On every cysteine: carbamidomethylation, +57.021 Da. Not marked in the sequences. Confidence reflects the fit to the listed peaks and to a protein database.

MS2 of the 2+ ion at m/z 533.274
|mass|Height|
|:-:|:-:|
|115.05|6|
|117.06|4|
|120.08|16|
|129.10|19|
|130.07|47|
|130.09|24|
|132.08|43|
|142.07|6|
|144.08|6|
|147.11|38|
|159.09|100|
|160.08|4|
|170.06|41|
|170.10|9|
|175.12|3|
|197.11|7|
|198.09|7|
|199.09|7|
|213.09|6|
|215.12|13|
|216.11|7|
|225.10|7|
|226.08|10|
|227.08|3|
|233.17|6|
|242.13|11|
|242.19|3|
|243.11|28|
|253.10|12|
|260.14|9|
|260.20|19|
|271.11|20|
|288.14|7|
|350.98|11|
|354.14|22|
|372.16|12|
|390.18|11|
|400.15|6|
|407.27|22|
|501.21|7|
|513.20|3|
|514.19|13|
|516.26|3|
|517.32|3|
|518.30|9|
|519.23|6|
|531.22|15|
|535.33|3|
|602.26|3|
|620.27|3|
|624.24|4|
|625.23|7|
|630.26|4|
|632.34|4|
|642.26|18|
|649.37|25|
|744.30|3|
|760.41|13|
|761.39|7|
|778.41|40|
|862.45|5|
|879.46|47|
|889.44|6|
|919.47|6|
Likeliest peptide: WTENQFLK, secure, 99%
PTMs: none
Calculated mass: 1064.5291 Da
Observed mass: 1064.533 Da
Annotated peaks: 159.09: imm. W, 879.46: y7, 778.41: y6, 147.11: y1, 243.11: internal-NQ, 649.37: y5, 130.09: y1-NH3, 354.14: internal-ENQ-H2O, 407.27: y3, 129.10: y1-H2O, 260.20: y2, 642.26: b5-NH3, 120.08: imm. F, 531.22: b4, 760.41: y6-H2O, 514.19: b4-NH3, 372.16: internal-ENQ, 390.18: internal-NQF, 260.14: a2, 518.30: y4-NH3, 761.39: y6-NH3, 288.14: b2, 519.23: internal-ENQF, 632.34: y5-NH3, 517.32: y4-H2O, 535.33: y4, 242.19: y2-H2O

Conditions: The analysed material came from Homo sapiens. Enzyme used for proteolysis: trypsin. Fragmentation = HCD.